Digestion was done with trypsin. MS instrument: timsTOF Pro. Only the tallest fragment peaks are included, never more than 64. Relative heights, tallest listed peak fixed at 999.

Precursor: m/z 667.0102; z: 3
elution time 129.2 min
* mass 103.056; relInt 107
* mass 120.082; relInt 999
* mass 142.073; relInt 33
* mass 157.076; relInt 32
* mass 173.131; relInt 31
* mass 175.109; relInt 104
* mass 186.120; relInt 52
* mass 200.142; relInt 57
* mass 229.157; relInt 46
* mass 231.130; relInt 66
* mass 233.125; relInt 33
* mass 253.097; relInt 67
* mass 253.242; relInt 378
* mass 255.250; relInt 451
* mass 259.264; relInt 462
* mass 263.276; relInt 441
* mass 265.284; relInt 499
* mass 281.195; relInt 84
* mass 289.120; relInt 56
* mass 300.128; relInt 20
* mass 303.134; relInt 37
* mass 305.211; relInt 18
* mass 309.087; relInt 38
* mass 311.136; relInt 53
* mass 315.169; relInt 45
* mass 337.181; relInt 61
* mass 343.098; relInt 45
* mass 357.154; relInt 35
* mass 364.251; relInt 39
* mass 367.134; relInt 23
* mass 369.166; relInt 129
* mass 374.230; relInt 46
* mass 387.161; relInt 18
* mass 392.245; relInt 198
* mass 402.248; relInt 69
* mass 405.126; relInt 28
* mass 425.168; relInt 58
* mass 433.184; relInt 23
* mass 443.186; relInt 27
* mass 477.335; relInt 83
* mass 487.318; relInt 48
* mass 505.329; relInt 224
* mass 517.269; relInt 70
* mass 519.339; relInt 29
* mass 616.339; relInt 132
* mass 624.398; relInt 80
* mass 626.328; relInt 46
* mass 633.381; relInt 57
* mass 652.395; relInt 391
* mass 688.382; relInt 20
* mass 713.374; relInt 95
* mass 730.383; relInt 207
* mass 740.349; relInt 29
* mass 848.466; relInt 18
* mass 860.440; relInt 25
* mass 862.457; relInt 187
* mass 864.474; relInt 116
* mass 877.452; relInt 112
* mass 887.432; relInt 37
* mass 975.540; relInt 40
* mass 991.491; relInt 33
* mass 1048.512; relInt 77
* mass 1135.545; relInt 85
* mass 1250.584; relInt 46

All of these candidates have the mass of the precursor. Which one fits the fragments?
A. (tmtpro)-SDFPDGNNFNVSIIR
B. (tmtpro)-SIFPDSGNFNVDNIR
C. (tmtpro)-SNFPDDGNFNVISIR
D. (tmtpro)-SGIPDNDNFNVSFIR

Select B ((tmtpro)-SIFPDSGNFNVDNIR).

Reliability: secure
Assigned peaks: {"120.08": "Imm-F", "652.40": "b3", "505.33": "b2", "730.38": "y6", "392.25": "b1", "616.34": "y5", "864.47": "b5", "877.45": "y7", "1135.55": "y10", "477.34": "a2", "624.40": "a3", "1048.51": "y9", "517.27": "y4", "402.25": "y3", "487.32": "b2-H2O", "1250.58": "y11", "364.25": "a1", "991.49": "y8", "443.19": "int. NVDN", "433.18": "int. GNFN", "305.21": "tag ion"}